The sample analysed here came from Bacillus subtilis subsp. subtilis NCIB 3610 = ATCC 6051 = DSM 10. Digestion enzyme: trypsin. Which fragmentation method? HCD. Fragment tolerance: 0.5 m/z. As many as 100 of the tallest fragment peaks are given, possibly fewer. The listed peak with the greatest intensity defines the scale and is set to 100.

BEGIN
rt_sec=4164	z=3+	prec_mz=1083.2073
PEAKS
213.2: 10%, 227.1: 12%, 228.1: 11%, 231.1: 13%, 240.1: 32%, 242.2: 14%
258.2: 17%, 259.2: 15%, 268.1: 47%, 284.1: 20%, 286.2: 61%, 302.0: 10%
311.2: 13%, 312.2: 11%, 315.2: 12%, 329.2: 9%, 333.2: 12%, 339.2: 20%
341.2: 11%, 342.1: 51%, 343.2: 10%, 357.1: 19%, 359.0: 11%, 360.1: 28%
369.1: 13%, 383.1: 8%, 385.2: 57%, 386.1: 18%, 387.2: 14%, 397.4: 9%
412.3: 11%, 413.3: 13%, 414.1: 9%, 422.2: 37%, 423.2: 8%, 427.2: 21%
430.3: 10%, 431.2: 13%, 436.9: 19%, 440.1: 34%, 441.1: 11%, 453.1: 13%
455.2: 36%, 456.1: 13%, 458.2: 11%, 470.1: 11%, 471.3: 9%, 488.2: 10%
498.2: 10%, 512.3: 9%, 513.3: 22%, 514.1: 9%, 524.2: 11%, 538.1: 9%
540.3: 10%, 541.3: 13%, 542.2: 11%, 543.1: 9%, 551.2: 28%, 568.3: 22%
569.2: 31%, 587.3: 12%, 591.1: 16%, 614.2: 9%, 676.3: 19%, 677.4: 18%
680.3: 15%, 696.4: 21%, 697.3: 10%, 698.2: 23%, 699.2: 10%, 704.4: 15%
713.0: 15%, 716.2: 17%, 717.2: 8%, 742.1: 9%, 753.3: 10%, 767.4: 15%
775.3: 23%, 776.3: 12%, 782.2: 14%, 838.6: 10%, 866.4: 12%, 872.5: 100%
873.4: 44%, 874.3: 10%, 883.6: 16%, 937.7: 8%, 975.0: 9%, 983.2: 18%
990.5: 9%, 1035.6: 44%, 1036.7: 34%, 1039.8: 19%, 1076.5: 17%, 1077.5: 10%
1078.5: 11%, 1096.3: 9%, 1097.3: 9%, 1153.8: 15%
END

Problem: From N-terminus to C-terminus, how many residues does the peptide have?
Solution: Its length is 28 residues.

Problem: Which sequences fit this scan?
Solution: EGVATEEPEDIIQAVQDAMWYPVYKPIR [almost certain, 99%]

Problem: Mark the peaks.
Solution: 268.1 = b3-H2O | 286.2 = b3 | 357.1 = b4 | 385.2 = y3 | 386.1 = y3 isotope | 440.1 = b5-H2O | 441.1 = b5-H2O isotope | 458.2 = b5 | 513.3 = y4 | 569.2 = b6-H2O | 587.3 = b6 | 676.3 = y5 | 698.2 = b7-H2O | 699.2 = b7-H2O isotope | 716.2 = b7 | 717.2 = b7 isotope | 775.3 = y6 | 776.3 = y6 isotope | 872.5 = y7 | 873.4 = y7 isotope | 883.6 = y14 2+ | 983.2 = y16 2+ | 1035.6 = y8 | 1036.7 = y8 isotope | 1039.8 = y17 2+ | 1096.3 = y18 2+ | 1153.8 = y19 2+

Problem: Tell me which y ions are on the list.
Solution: y3, y4, y5, y6, y7, y8, y14, y16, y17, y18 and y19.